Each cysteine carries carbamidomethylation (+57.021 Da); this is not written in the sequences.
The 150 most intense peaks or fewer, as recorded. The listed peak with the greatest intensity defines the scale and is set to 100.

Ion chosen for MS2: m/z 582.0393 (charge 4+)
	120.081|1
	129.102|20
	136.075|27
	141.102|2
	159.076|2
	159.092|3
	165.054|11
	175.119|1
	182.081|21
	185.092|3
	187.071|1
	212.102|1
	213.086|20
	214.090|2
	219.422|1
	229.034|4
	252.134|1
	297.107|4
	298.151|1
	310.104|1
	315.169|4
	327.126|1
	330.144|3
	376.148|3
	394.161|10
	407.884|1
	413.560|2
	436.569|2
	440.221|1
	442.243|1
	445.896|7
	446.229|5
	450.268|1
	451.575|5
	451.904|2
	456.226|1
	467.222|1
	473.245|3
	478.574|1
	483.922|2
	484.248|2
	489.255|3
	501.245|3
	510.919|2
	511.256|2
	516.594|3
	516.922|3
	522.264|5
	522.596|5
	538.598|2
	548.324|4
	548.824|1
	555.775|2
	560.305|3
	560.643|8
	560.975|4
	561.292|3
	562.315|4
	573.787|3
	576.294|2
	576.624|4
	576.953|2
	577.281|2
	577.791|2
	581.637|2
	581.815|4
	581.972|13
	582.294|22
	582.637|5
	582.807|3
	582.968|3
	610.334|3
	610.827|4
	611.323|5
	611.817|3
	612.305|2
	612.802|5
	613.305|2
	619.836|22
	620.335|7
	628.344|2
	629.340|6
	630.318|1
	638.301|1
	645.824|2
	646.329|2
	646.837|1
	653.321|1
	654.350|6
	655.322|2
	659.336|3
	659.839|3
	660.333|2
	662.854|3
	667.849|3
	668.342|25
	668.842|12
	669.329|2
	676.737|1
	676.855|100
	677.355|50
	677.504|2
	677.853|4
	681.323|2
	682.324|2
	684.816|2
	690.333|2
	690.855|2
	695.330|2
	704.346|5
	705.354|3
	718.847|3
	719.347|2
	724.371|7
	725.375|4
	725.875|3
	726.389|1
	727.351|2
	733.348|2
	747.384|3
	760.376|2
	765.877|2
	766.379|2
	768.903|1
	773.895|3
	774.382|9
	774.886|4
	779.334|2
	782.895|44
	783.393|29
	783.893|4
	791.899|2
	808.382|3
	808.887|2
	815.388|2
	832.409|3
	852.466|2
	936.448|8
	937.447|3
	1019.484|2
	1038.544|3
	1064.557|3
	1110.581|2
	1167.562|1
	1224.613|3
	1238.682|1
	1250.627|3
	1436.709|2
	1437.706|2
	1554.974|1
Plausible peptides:
1. KISREECDKYALQSQQRW (prob. 90%)
Formula: C99H157N31O32S
Bonds covered: 8 of 17
Protein match: 3-ketoacyl-CoA thiolase, mitochondrial (ACAA2, P42765)
Residues: 173-190
Taxon: Homo sapiens
Observed mass: 2324.128 Da
Peaks accounted for: 136.075 imm(Y), 159.092 imm(W), 436.569 y10+++, 473.245 y7++, 489.255 y3, 573.787 b9++, 577.791 parent-NH3++++, 645.824 y10-NH3++, 646.329 y10-NH3++ M+1, 646.837 y10-NH3++ M+2, 654.350 y10++, 655.322 b10++, 682.324 b11-NH3++, 695.330 y16+++, 704.346 y5, 705.354 y5 M+1, 726.389 b6-NH3, 747.384 b12++, 815.388 y6-NH3, 832.409 y6
Looks chimeric with: KGEWKPRQIDNPDY/3 at m/z 582.62, with 182.081 y1, 297.107 y2, 315.169 b3, 394.161 y3, 501.245 b4, 629.340 b5

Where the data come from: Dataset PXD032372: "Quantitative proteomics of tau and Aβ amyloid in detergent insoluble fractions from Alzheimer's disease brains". The sample was obtained from Homo sapiens. Sarkosyl-insoluble pellets from frontal cortex of Alzheimer's disease brains were analysed by quantitative proteomics to measure amyloid-beta and tau peptides and their modifications. All runs are from AD brains; there is no control group. Experimental condition: material: frontal cortex; clinical group: Alzheimer's disease. Digestion: Lys-N. How were the spectra acquired? On Orbitrap Eclipse, using HCD.